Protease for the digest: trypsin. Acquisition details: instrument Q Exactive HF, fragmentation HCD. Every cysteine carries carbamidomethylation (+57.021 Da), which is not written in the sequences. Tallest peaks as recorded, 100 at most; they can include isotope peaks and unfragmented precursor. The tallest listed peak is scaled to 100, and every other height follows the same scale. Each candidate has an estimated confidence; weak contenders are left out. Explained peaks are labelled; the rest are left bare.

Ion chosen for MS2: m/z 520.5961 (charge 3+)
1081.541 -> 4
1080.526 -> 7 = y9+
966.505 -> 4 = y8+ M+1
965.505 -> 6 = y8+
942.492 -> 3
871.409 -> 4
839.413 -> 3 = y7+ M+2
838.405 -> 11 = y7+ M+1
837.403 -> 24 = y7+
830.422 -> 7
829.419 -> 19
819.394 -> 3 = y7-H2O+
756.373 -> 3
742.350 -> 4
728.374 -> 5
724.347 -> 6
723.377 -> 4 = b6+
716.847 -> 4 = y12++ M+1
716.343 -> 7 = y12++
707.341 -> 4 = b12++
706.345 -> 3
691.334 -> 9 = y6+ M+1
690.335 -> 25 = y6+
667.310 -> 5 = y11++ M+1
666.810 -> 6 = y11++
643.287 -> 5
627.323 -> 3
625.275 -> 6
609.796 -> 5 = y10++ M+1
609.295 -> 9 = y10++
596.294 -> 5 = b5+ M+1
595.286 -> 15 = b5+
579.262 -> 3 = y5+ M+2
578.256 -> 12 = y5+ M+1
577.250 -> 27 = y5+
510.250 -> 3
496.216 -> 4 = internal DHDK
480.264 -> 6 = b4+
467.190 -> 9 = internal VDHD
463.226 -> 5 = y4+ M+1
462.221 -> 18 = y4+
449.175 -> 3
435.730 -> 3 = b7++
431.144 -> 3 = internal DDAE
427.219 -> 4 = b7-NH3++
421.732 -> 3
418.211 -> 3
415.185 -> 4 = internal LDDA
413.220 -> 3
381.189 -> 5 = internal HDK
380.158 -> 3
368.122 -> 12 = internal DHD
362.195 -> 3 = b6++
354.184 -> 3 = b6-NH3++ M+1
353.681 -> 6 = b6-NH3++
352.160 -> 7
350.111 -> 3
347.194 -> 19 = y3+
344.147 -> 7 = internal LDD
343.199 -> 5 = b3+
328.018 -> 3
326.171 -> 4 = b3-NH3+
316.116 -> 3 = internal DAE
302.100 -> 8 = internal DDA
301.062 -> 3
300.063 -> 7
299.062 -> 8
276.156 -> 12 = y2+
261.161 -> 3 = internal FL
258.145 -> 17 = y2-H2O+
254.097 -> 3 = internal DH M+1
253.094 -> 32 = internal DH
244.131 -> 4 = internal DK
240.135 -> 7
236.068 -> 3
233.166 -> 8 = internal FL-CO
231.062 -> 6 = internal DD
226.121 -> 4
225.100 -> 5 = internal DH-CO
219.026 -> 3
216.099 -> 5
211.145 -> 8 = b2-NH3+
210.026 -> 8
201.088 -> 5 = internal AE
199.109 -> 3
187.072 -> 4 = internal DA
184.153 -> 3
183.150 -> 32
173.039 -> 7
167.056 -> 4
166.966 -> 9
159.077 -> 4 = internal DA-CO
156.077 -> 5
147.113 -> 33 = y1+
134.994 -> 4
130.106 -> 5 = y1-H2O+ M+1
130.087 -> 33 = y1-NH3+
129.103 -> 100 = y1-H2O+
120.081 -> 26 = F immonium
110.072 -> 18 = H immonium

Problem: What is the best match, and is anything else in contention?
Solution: KVDHDKFLDDAEK, firm